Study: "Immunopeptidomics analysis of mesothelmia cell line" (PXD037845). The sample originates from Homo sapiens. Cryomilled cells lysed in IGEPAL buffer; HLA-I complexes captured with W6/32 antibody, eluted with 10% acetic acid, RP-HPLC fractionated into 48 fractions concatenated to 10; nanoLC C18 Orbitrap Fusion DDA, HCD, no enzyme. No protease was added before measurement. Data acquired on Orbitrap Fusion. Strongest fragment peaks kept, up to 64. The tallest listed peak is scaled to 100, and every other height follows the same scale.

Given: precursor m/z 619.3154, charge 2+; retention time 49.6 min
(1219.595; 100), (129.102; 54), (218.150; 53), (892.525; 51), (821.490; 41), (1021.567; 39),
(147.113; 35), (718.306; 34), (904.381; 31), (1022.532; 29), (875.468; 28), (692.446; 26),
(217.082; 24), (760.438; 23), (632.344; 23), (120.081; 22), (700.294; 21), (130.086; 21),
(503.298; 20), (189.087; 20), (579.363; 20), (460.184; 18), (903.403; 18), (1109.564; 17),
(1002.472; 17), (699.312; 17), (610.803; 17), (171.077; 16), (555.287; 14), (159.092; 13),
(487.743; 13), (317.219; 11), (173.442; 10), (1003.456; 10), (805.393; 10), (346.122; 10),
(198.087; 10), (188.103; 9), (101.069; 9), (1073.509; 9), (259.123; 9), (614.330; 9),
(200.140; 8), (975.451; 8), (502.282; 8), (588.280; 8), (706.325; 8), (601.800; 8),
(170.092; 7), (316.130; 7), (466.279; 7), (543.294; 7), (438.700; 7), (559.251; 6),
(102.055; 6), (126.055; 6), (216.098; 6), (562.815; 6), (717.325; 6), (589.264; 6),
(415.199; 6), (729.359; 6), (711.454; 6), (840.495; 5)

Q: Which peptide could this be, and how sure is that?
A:
- QSFDKEWVAK: confident, 99%

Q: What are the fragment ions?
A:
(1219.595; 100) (?), (129.102; 54) (y1-H2O), (218.150; 53) (y2), (892.525; 51) (?), (821.490; 41) (?), (1021.567; 39) (?),
(147.113; 35) (y1), (718.306; 34) (b6-NH3), (904.381; 31) (b7-NH3), (1022.532; 29) (y8), (875.468; 28) (y7), (692.446; 26) (?),
(217.082; 24) (?), (760.438; 23) (y6), (632.344; 23) (y5), (120.081; 22) (F immonium), (700.294; 21) (?), (130.086; 21) (y1-NH3),
(503.298; 20) (y4), (189.087; 20) (?), (579.363; 20) (?), (460.184; 18) (b4-H2O), (903.403; 18) (b7-H2O), (1109.564; 17) (y9),
(1002.472; 17) (b8-H2O), (699.312; 17) (?), (610.803; 17) (parent-NH3 2+), (171.077; 16) (?), (555.287; 14) (y9 2+), (159.092; 13) (W immonium),
(487.743; 13) (?), (317.219; 11) (y3), (173.442; 10) (?), (1003.456; 10) (b8-NH3), (805.393; 10) (?), (346.122; 10) (?),
(198.087; 10) (b2-H2O), (188.103; 9) (a2), (101.069; 9) (a1), (1073.509; 9) (b9-H2O), (259.123; 9) (?), (614.330; 9) (y5-H2O),
(200.140; 8) (y2-H2O), (975.451; 8) (?), (502.282; 8) (?), (588.280; 8) (b5-H2O), (706.325; 8) (?), (601.800; 8) (?),
(170.092; 7) (?), (316.130; 7) (EW internal), (466.279; 7) (?), (543.294; 7) (KEWV internal), (438.700; 7) (?), (559.251; 6) (DKEW internal),
(102.055; 6) (E immonium), (126.055; 6) (?), (216.098; 6) (b2), (562.815; 6) (?), (717.325; 6) (b6-H2O), (589.264; 6) (b5-NH3),
(415.199; 6) (EWV internal), (729.359; 6) (?), (711.454; 6) (?), (840.495; 5) (?)

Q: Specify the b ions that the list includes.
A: b2.

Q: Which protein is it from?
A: Cytochrome c oxidase subunit 4 isoform 1, mitochondrial (COX4I1, P13073), residues 131 to 140.

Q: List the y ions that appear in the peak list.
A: y1, y2, y3, y4, y5, y6, y7, y8 and y9.

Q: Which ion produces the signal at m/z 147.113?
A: What appears at m/z 147.113 is y1, namely the last residue (K), charge 1+.